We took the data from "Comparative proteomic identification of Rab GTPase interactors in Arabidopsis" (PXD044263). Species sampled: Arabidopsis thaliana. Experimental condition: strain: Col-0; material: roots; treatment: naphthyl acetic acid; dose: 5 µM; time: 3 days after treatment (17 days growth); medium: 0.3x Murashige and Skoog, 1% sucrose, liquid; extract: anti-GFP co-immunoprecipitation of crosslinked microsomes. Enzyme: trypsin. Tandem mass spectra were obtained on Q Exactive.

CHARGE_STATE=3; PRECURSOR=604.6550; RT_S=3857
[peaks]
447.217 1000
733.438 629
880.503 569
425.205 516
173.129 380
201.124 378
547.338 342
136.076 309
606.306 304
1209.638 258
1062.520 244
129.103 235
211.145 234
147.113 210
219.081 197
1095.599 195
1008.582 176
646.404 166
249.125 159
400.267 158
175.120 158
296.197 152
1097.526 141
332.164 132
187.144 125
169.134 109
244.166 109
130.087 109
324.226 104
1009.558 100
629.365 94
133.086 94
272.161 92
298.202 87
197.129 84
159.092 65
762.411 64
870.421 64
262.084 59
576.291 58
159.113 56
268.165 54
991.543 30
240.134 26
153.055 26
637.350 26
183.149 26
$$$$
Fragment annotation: y6 = 733.438, y7 = 880.503, a2 = 173.129, b2 = 201.124, y4 = 547.338, y10 = 1209.638, y1-H2O = 129.103, y1 = 147.113, AM[+15.9949] internal = 219.081, y9 = 1095.599, y5 = 646.404, y3 = 400.267, b3-H2O = 296.197, y2 = 244.166, y1-NH3 = 130.087, SLA internal = 272.161, M[+15.9949]N internal = 262.084, y8-NH3 = 991.543
Candidate: LSLAAM[+15.9949]NSQFSVFRPK (confidence 99%)
Elemental formula: C81H130N22O23S | Precursor mass error: +1.8 ppm | Share of listed intensity explained: 48% | Cleavages seen: 10 of 15 | Measured neutral mass: 1810.943 Da | Stretches of unproven order: L1-S2, L3-M6, S8-Q9